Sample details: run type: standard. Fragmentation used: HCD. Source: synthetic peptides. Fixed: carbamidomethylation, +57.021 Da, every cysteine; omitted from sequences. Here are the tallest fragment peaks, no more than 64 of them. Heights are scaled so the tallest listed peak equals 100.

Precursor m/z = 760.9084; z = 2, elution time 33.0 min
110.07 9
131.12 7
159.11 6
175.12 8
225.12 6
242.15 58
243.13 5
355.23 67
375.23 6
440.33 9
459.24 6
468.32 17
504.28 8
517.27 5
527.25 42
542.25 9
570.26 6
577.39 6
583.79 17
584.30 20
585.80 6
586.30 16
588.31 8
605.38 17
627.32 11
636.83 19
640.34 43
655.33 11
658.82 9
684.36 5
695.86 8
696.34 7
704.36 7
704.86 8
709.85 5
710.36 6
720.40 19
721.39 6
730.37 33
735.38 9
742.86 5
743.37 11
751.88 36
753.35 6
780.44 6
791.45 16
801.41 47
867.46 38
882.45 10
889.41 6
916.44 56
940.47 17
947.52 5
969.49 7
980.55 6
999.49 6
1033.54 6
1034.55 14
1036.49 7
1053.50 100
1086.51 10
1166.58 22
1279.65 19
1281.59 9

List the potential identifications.
1. LQLIHDAPEESLR (confidence 99%)

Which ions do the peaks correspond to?
* 110.07 = H immonium
* 175.12 = y1+
* 225.12 = b2-NH3+
* 242.15 = b2+
* 355.23 = b3+
* 375.23 = y3+
* 440.33 = a4+
* 468.32 = b4+
* 504.28 = y4+
* 527.25 = y9++
* 583.79 = y10++
* 584.30 = y10++ 13C
* 605.38 = b5+
* 640.34 = y11++
* 695.86 = y12-NH3++
* 704.36 = y12++
* 704.86 = y12++ 13C
* 720.40 = b6+
* 730.37 = y6+
* 801.41 = y7+
* 916.44 = y8+
* 1053.50 = y9+
* 1166.58 = y10+
* 1279.65 = y11+